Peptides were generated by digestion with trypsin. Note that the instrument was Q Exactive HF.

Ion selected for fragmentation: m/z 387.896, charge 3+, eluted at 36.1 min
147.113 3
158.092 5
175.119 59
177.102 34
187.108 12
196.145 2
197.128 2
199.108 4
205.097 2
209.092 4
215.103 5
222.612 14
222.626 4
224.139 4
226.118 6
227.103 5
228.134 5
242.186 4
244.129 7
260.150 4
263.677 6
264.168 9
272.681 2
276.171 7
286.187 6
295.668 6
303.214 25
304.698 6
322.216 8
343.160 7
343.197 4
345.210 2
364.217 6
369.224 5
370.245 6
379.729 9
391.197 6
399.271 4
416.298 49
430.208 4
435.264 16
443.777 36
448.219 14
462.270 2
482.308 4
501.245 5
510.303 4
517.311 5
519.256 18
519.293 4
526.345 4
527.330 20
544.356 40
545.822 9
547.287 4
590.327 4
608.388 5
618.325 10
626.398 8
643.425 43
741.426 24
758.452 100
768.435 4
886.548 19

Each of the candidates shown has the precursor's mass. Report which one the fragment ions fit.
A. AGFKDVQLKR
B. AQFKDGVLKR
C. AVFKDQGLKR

Choice A, AGFKDVQLKR.

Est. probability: 0.99
Assigned peaks:
- y(1)-NH3, 158.092
- y(1), 175.119
- internal-GF-CO, 177.102
- internal-DV-CO, 187.108
- internal-GF, 205.097
- internal-DV, 215.103
- internal-VQ, 228.134
- internal-LK, 242.186
- internal-KD, 244.129
- y(4)-NH3 2+, 264.168
- y(4) 2+, 272.681
- internal-FK, 276.171
- y(2)-NH3, 286.187
- y(2), 303.214
- y(5) 2+, 322.216
- internal-DVQ, 343.160
- internal-KDV, 343.197
- y(8) 3+, 345.210
- y(9) 3+, 364.217
- internal-QLK, 370.245
- y(6) 2+, 379.729
- internal-FKD, 391.197
- y(3)-NH3, 399.271
- y(3), 416.298
- y(7)-NH3 2+, 435.264
- y(7) 2+, 443.777
- internal-GFKD, 448.219
- b(5)-H2O, 501.245
- y(8) 2+, 517.311
- b(5), 519.256
- y(4)-H2O, 526.345
- y(4)-NH3, 527.330
- y(4), 544.356
- y(9) 2+, 545.822
- a(6), 590.327
- b(6), 618.325
- y(5)-NH3, 626.398
- y(5), 643.425
- y(6)-NH3, 741.426
- y(6), 758.452
- y(7), 886.548